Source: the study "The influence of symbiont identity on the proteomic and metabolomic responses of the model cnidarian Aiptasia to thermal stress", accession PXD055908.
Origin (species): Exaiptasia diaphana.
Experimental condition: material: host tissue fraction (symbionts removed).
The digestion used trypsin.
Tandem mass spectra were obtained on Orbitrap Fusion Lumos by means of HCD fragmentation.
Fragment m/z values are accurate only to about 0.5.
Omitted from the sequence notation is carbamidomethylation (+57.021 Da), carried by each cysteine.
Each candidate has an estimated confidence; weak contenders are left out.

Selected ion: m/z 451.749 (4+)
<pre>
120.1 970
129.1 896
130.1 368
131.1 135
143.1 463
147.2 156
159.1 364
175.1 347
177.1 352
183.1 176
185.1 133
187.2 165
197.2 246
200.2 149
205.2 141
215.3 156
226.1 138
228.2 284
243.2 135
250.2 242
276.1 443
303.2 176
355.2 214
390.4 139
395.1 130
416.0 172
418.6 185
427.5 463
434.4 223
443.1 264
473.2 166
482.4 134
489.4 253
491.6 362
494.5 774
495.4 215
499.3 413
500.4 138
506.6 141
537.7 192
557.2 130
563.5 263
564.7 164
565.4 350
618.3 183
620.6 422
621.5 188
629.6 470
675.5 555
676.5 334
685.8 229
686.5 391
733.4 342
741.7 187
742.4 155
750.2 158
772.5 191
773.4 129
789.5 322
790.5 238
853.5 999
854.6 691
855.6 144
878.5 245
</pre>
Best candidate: TGFQIEFKPQEPVKR (confidence 0.99)
Calculated mass: 1802.9679 Da | Matched intensity: 33% | Backbone bonds with an ion: 8 of 14 | Organism: Exaiptasia diaphana | Precursor neutral mass: 1802.967 Da | Order taken from the database: T1-G2, Q4-I5, E6-F7, P9-E11, P12-V13
Peak annotations:
<pre>
120.1 970 imm F
129.1 896 unassigned
130.1 368 unassigned
131.1 135 unassigned
143.1 463 unassigned
147.2 156 unassigned
159.1 364 b2
175.1 347 y1
177.1 352 unassigned
183.1 176 unassigned
185.1 133 unassigned
187.2 165 unassigned
197.2 246 unassigned
200.2 149 unassigned
205.2 141 unassigned
215.3 156 unassigned
226.1 138 unassigned
228.2 284 unassigned
243.2 135 unassigned
250.2 242 y4++
276.1 443 unassigned
303.2 176 y2
355.2 214 unassigned
390.4 139 unassigned
395.1 130 unassigned
416.0 172 unassigned
418.6 185 unassigned
427.5 463 y7++
434.4 223 unassigned
443.1 264 unassigned
473.2 166 unassigned
482.4 134 y8-H2O++ or y4-NH3
489.4 253 unassigned
491.6 362 y8++
494.5 774 unassigned
495.4 215 unassigned
499.3 413 y4
500.4 138 y4 M+1
506.6 141 unassigned
537.7 192 unassigned
557.2 130 unassigned
563.5 263 unassigned
564.7 164 unassigned
565.4 350 unassigned
618.3 183 unassigned
620.6 422 unassigned
621.5 188 unassigned
629.6 470 y10++
675.5 555 unassigned
676.5 334 unassigned
685.8 229 unassigned
686.5 391 unassigned
733.4 342 unassigned
741.7 187 unassigned
742.4 155 b13-H2O++
750.2 158 y12++
772.5 191 unassigned
773.4 129 unassigned
789.5 322 unassigned
790.5 238 unassigned
853.5 999 y7
854.6 691 y7 M+1
855.6 144 unassigned
878.5 245 unassigned
</pre>